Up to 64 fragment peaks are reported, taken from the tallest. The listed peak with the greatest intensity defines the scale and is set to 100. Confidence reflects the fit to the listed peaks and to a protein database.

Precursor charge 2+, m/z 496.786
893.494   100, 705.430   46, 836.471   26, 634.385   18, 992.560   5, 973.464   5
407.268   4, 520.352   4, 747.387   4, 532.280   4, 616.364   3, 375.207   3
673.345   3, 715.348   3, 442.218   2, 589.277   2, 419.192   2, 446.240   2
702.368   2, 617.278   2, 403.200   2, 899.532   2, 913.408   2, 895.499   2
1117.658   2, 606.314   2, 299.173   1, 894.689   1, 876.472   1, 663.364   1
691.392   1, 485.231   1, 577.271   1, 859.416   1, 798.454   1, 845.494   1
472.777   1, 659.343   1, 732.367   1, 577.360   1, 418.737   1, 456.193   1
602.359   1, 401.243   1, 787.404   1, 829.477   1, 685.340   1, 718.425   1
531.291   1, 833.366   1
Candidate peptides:
1. VGMANLFIK, probability 0.99
Mods: none | Monoisotopic mass: 991.5525 Da | Cleavages seen: 6 of 8 | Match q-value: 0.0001 | Observed mass: 991.557 Da
Fragment ions:
y(3): 407.268
y(4): 520.352
y(5): 634.385
y(6): 705.430
y(7): 836.471
y(7)^2: 418.737
y(8): 893.494
y(8)-NH3: 876.472
b(5)-NH3: 456.193
b(7)-H2O: 715.348
parent: 992.560
int(ANL): 299.173
int(ANLF): 446.240

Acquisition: Derived from Phytophthora nicotianae. Experimental condition: material: zoospore flagella membrane fraction; time: zoospore stage; medium: V8 liquid medium, then 2% water agar for 7 days, zoospores released in water; extract: membrane-enriched (Mem-PER), SDS-PAGE gel band in-gel tryptic digest. Digest: trypsin. Note that the instrument was timsTOF Pro.